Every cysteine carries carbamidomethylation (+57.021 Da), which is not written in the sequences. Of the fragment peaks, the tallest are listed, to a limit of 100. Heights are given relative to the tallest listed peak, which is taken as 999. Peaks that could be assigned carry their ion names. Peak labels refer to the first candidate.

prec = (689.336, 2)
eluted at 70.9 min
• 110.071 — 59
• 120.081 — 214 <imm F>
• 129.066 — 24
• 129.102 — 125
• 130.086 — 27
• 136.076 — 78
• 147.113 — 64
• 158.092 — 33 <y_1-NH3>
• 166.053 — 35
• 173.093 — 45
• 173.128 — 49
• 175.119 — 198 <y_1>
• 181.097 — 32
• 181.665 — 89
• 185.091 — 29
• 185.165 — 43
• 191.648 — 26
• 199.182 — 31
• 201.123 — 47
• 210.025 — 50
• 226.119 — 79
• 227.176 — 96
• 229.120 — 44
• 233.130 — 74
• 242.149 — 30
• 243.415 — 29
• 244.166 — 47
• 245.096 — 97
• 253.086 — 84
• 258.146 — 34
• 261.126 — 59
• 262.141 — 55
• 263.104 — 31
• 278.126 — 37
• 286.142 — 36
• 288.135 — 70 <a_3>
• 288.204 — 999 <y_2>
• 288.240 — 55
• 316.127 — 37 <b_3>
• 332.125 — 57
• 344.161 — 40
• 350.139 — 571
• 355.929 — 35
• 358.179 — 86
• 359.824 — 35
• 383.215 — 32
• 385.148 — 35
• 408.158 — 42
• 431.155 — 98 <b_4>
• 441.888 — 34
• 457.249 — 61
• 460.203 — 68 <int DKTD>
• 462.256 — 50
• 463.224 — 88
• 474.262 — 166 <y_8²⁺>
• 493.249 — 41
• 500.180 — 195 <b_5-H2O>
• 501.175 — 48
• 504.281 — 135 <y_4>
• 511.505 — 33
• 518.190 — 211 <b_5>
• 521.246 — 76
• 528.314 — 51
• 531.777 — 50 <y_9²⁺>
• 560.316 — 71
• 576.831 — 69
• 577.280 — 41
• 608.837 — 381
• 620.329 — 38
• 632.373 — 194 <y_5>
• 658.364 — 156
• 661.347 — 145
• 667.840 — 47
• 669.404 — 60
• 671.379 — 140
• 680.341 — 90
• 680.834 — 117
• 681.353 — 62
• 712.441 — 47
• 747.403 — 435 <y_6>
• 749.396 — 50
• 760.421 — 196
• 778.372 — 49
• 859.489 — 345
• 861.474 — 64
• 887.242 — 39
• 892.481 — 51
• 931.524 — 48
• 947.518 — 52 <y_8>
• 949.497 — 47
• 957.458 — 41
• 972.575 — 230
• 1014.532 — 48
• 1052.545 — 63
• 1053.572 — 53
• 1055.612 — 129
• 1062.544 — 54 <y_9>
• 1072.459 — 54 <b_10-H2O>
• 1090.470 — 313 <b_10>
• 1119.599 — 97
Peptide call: (pyro)-QGFDSIDKTDLR, 99%
Chemical formula: C59H92N16O22 | Calculated monoisotopic mass: 1376.6572 Da | Explained intensity: 37% | Backbone bonds with an ion: 8 of 11 | Protein match: Sulfite reductase [ferredoxin] (sir, P9WJ03) | Protein positions: 49-60

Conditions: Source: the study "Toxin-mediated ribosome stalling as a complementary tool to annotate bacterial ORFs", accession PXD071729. Species: Mycobacterium tuberculosis H37Rv. Proteins were subjected to digestion with trypsin. What were the spectra measured on? Orbitrap Eclipse.